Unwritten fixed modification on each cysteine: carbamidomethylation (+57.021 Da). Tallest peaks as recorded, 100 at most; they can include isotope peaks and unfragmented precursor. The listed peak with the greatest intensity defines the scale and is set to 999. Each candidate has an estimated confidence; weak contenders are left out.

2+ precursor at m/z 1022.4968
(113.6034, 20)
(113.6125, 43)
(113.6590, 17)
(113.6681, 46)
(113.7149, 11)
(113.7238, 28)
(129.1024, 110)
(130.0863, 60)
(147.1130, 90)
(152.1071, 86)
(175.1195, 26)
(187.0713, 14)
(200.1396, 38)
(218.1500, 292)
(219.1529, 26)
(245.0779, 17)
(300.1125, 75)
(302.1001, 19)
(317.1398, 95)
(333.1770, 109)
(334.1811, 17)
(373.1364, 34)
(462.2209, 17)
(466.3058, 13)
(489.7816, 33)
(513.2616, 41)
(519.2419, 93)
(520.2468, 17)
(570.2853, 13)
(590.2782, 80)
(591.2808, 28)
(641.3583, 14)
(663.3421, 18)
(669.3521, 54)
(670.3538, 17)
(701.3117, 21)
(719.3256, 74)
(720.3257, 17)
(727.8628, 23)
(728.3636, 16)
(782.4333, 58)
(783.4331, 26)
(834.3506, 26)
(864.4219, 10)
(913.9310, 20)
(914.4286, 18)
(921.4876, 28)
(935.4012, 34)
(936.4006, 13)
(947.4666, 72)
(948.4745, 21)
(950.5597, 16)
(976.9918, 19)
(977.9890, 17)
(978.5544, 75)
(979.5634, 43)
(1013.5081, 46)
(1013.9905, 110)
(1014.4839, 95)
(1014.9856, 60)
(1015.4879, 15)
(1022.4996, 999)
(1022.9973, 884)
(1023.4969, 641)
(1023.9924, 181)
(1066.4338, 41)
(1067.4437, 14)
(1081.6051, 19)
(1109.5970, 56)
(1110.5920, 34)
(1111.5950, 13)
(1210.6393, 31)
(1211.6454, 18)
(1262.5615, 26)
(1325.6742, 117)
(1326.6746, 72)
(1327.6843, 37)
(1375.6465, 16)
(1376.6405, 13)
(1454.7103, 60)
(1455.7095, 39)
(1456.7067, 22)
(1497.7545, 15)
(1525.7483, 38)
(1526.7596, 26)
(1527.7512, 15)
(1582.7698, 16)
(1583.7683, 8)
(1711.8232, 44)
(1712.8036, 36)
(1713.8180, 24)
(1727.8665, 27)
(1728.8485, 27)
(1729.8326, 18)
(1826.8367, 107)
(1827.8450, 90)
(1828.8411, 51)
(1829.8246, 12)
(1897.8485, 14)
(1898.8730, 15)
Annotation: [(147.1130, "y1 +K"), (218.1500, "y2 +A"), (333.1770, "y3 +D"), (462.2209, "y4 +E"), (519.2419, "y5 +G"), (590.2782, "y6 +A"), (719.3256, "y7 +E"), (834.3506, "y8 +D"), (935.4012, "y9 +T"), (1066.4338, "y10 +M"), (1262.5615, "y11 +K(+68.03)"), (1375.6465, "y12 +L"), (1727.8665, "y16"), (864.4219, "y16++"), (317.1398, "b2 +CR"), (513.2616, "b4 +PV"), (570.2853, "b5 +G"), (669.3521, "b6 +V"), (782.4333, "b7 +L"), (978.5544, "b8 +K(+68.03)"), (1109.5970, "b9 +M"), (1210.6393, "b10 +T"), (1325.6742, "b11 +D"), (663.3421, "b11++"), (1454.7103, "b12 +E"), (727.8628, "b12++"), (1525.7483, "b13 +A"), (1582.7698, "b14 +G"), (1711.8232, "b15 +E"), (1826.8367, "b16 +D"), (913.9310, "b16++"), (1897.8485, "b17 +A"), (129.1024, "y1-H2O"), (130.0863, "y1-NH3"), (200.1396, "y2-H2O"), (701.3117, "y7-H2O"), (300.1125, "b2-NH3"), (641.3583, "a6"), (950.5597, "a8"), (1081.6051, "a9"), (1497.7545, "a13"), (1013.5081, "precursor-H2O++"), (1013.9905, "precursor-NH3++"), (1022.4996, "precursor++"), (187.0713, "internal GE"), (245.0779, "internal DE"), (302.1001, "internal GED"), (373.1364, "internal DEAG"), (466.3058, "internal GVLK(+68.03)"), (219.1529, "y2 isotope"), (334.1811, "y3 isotope"), (520.2468, "y5 isotope"), (591.2808, "y6 isotope"), (670.3538, "b6 isotope"), (720.3257, "y7 isotope"), (728.3636, "b12++ isotope"), (783.4331, "b7 isotope"), (914.4286, "b16++ isotope"), (936.4006, "y9 isotope"), (979.5634, "b8 isotope"), (1014.4839, "precursor-NH3++ isotope"), (1014.9856, "precursor-NH3++ 2nd isotope"), (1015.4879, "precursor-NH3++ 3rd isotope"), (1022.9973, "precursor++ isotope"), (1023.4969, "precursor++ 2nd isotope"), (1023.9924, "precursor++ 3rd isotope"), (1067.4437, "y10 isotope"), (1110.5920, "b9 isotope"), (1111.5950, "b9 2nd isotope"), (1211.6454, "b10 isotope"), (1326.6746, "b11 isotope"), (1327.6843, "b11 2nd isotope"), (1376.6405, "y12 isotope"), (1455.7095, "b12 isotope"), (1456.7067, "b12 2nd isotope"), (1526.7596, "b13 isotope"), (1527.7512, "b13 2nd isotope"), (1583.7683, "b14 isotope"), (1827.8450, "b16 isotope"), (1828.8411, "b16 2nd isotope")]
Top hit: CRPVGVLK(+68.03)MTDEAGEDAK
Estimated confidence: 99%
Lower-ranked matches: nothing close
Formula: C85H142N24O30S2; Precursor mass error: +1.2 ppm; Share of listed intensity explained: 91%; Bond coverage: 15 of 17; Taxon: Escherichia coli; Residues the ladder does not order: C1-R2, P3-V4

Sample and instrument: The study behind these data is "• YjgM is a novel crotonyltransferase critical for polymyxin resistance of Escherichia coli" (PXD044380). The analysed material came from Escherichia coli. Sample details: material: whole-cell protein; genotype: wild type; extract: crotonyl-lysine peptide enrichment. Proteins were digested with trypsin. Instrument = Q Exactive; fragmentation = HCD.